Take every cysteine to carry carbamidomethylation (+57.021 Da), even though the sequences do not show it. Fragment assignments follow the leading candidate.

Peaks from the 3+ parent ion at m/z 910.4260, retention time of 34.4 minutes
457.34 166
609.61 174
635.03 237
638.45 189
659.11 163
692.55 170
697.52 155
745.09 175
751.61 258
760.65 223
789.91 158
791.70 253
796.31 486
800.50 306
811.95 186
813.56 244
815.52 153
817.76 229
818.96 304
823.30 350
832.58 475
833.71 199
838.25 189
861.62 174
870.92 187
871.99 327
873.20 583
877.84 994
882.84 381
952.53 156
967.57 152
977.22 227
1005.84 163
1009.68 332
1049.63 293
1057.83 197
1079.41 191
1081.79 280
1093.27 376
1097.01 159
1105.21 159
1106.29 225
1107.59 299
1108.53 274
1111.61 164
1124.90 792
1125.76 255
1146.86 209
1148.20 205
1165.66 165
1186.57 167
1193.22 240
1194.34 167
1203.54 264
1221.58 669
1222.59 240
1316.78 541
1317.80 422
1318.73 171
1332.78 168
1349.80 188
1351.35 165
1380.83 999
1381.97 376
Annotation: b9 at 800.50; y16++ at 811.95; y27+++ or b19-H2O++ at 873.20; y9 at 967.57; b12 at 1107.59; y23++ at 1124.90; y24++ at 1193.22; b14 at 1221.58; b14 isotope at 1222.59; b15 at 1349.80; y13 at 1380.83; y13 isotope at 1381.97
Proposed peptide: LSGSHSSGSSGYGGKPSTQASSSDM[Oxidation]IIK (prob. 0.90)
Mass error: -1.8 ppm
Explained intensity: 28%
Bond coverage: 7 of 27
Measured neutral mass: 2728.256 Da

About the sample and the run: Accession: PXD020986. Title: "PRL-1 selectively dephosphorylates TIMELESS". Sample organism: Drosophila melanogaster. Experimental condition: strain: S2; material: cells, immunoprecipitated gel band. Peptides were generated by digestion with trypsin. Setup: LTQ Orbitrap Elite, CID. Fragment tolerance: 0.5 m/z.